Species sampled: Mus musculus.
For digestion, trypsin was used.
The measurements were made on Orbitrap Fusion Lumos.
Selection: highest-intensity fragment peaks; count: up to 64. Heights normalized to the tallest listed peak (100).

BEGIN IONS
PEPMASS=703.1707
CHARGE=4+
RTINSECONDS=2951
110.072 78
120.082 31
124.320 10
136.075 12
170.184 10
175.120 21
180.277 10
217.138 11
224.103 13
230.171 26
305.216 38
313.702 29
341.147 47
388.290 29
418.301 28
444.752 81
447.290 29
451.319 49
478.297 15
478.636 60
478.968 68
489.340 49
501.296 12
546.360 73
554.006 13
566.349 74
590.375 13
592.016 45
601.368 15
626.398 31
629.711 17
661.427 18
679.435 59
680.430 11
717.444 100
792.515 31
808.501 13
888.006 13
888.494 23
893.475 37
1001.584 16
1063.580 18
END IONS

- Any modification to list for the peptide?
  Affirmative: a TMTpro tag on the N-terminus, a TMTpro tag on K7 and a TMTpro tag on K16.

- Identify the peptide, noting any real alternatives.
  (tmtpro)-IAHFDLK(tmtpro)PENIMLLDK(tmtpro)
Certainty: 0.99

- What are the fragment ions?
  m/z 451.319: y1
m/z 566.349: y2
m/z 679.435: y3
m/z 792.515: y4
m/z 418.301: b1
m/z 489.340: b2
m/z 626.398: b3
m/z 313.702: b3 2+
m/z 888.494: b5
m/z 444.752: b5 2+
m/z 1001.584: b6
m/z 501.296: b6 2+
m/z 717.444: b7 2+
m/z 478.636: b7 3+
m/z 554.006: b9 3+
m/z 592.016: b10 3+
m/z 629.711: b11 3+
m/z 661.427: y3-H2O
m/z 341.147: int PEN
m/z 110.072: imm. H
m/z 120.082: imm. F
m/z 305.216: whole tag
m/z 478.968: b7 3+ isotope
Probable co-eluting peptide: (tmtpro)-AAVPSGASTGIYEALELR (3+, m/z 703.72): y1 175.120, b2 447.290, b3 546.360, y5 601.368, y7 893.475, y9 1063.580